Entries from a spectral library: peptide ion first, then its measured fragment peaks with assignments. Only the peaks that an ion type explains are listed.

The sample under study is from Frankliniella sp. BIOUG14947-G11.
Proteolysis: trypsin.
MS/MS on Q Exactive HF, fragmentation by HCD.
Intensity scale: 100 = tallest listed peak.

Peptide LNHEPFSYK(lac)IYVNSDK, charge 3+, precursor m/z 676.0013
110.071;21(immonium H) 120.081;29(immonium F) 129.102;23(y1-18)
136.076;100(immonium Y) 147.112;13(y1) 228.134;8(b2)
349.172;15(y3) 463.214;33(y4) 494.235;30(b4)
562.280;37(y5) 725.343;87(y6) 825.384;10(b7)
838.428;82(y7) 988.444;14(b8) 1038.541;21(y8)
1188.562;11(b9)
Probability: 90%